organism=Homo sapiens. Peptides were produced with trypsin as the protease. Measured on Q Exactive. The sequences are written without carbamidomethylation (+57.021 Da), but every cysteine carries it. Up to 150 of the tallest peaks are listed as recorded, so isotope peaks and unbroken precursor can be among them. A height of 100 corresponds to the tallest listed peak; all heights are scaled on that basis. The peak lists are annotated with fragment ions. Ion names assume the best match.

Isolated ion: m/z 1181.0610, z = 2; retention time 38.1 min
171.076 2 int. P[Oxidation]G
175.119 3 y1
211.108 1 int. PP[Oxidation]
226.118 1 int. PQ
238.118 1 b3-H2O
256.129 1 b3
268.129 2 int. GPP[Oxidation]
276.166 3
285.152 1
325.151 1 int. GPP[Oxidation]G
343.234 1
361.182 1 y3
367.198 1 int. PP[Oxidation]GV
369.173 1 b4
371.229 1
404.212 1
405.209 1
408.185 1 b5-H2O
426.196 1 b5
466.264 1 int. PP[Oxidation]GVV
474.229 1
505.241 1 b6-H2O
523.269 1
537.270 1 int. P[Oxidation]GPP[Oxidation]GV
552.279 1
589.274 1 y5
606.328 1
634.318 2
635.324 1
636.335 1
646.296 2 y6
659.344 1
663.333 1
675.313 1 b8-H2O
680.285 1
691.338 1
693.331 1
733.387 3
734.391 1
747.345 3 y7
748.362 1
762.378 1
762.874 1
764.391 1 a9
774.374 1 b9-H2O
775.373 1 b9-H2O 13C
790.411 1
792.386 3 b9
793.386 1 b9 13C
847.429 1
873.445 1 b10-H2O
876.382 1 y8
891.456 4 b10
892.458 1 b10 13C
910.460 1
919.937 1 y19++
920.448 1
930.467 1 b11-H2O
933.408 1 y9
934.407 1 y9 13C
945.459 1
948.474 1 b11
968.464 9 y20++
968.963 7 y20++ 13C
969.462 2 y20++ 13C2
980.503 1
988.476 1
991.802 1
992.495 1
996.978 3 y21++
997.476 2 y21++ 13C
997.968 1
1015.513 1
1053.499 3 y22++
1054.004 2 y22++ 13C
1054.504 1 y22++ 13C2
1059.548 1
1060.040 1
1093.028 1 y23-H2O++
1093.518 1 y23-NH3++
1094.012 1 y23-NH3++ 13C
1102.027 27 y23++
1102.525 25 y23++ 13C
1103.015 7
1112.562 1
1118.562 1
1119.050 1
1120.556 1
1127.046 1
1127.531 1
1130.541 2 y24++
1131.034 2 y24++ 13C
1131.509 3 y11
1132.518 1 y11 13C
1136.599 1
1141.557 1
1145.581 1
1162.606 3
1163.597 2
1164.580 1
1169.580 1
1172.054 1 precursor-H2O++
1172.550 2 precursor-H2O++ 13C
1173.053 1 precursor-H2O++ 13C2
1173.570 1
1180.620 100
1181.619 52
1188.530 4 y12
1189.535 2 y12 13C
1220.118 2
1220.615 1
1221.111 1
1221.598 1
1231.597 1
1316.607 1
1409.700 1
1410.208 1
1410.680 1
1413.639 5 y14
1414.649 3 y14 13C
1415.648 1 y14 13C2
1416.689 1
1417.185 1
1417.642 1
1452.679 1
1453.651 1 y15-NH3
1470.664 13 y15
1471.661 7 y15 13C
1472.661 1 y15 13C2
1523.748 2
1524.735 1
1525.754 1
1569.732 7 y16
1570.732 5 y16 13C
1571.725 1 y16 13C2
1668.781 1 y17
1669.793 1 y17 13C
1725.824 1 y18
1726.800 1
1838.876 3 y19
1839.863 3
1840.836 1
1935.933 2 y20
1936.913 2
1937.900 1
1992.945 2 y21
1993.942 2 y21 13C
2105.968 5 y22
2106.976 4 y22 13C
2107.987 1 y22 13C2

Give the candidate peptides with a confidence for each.
TGPP[Oxidation]GPP[Oxidation]GVVGPQGPTGETGPMGER
ID confidence: 90%

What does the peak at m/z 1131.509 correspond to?
mz=1131.509; ion=y11; description=the last 11 residues (PTGETGPMGER), charge 1+

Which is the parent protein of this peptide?
Collagen alpha-1(V) chain (COL5A1, P20908), residues 990 to 1014.

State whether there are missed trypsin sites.
None present.